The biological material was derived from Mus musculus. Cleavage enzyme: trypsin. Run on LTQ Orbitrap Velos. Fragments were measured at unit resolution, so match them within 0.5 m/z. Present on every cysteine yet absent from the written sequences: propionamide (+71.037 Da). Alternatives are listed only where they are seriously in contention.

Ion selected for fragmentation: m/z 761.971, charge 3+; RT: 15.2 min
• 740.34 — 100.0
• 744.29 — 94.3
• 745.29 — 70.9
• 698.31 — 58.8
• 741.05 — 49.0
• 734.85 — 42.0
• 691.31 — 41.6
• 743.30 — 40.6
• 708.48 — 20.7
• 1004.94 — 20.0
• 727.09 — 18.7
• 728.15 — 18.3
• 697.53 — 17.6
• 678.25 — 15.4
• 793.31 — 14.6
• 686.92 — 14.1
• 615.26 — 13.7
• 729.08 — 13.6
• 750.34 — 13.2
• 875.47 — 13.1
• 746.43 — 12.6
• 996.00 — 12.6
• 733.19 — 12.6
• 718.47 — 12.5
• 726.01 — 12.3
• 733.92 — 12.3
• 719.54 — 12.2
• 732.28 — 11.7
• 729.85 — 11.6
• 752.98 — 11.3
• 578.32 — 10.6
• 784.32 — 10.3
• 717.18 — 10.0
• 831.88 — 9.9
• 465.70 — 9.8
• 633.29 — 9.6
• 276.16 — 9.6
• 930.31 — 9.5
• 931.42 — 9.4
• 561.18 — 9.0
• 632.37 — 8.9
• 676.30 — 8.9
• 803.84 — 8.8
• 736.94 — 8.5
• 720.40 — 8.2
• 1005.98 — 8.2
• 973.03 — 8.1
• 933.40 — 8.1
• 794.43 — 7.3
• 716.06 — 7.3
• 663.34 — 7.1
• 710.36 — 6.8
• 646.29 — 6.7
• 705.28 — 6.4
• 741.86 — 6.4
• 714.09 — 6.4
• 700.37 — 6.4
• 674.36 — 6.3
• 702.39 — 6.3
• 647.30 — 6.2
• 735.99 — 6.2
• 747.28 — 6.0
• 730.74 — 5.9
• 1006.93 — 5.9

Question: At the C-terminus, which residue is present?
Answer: Arginine (R)

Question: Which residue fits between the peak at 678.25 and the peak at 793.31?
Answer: Gap: 115.06 | Match: aspartate (D) | Residue mass: 115.03

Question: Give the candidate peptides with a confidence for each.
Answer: {"GSQM[+15.9949]DSHSSGSNYHDSWETR": "99%"}

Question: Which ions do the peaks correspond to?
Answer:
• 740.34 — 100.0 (unassigned)
• 744.29 — 94.3 (unassigned)
• 745.29 — 70.9 (unassigned)
• 698.31 — 58.8 (unassigned)
• 741.05 — 49.0 (unassigned)
• 734.85 — 42.0 (unassigned)
• 691.31 — 41.6 (unassigned)
• 743.30 — 40.6 (y19+++)
• 708.48 — 20.7 (unassigned)
• 1004.94 — 20.0 (b18++)
• 727.09 — 18.7 (unassigned)
• 728.15 — 18.3 (unassigned)
• 697.53 — 17.6 (unassigned)
• 678.25 — 15.4 (y5+)
• 793.31 — 14.6 (y6+)
• 686.92 — 14.1 (unassigned)
• 615.26 — 13.7 (unassigned)
• 729.08 — 13.6 (unassigned)
• 750.34 — 13.2 (unassigned)
• 875.47 — 13.1 (y15++)
• 746.43 — 12.6 (unassigned)
• 996.00 — 12.6 (b18-H2O++)
• 733.19 — 12.6 (unassigned)
• 718.47 — 12.5 (unassigned)
• 726.01 — 12.3 (unassigned)
• 733.92 — 12.3 (unassigned)
• 719.54 — 12.2 (unassigned)
• 732.28 — 11.7 (unassigned)
• 729.85 — 11.6 (unassigned)
• 752.98 — 11.3 (unassigned)
• 578.32 — 10.6 (unassigned)
• 784.32 — 10.3 (unassigned)
• 717.18 — 10.0 (unassigned)
• 831.88 — 9.9 (y14++)
• 465.70 — 9.8 (y7++)
• 633.29 — 9.6 (unassigned)
• 276.16 — 9.6 (y2+)
• 930.31 — 9.5 (y7+)
• 931.42 — 9.4 (unassigned)
• 561.18 — 9.0 (unassigned)
• 632.37 — 8.9 (unassigned)
• 676.30 — 8.9 (y11++)
• 803.84 — 8.8 (b15++)
• 736.94 — 8.5 (unassigned)
• 720.40 — 8.2 (unassigned)
• 1005.98 — 8.2 (unassigned)
• 973.03 — 8.1 (unassigned)
• 933.40 — 8.1 (b9+)
• 794.43 — 7.3 (y6+ isotope)
• 716.06 — 7.3 (unassigned)
• 663.34 — 7.1 (unassigned)
• 710.36 — 6.8 (unassigned)
• 646.29 — 6.7 (unassigned)
• 705.28 — 6.4 (unassigned)
• 741.86 — 6.4 (unassigned)
• 714.09 — 6.4 (y18+++)
• 700.37 — 6.4 (unassigned)
• 674.36 — 6.3 (unassigned)
• 702.39 — 6.3 (unassigned)
• 647.30 — 6.2 (unassigned)
• 735.99 — 6.2 (unassigned)
• 747.28 — 6.0 (unassigned)
• 730.74 — 5.9 (unassigned)
• 1006.93 — 5.9 (unassigned)

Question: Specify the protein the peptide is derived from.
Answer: Zinc finger CCCH domain-containing protein 13 (Zc3h13, E9Q784), residues 641 to 660.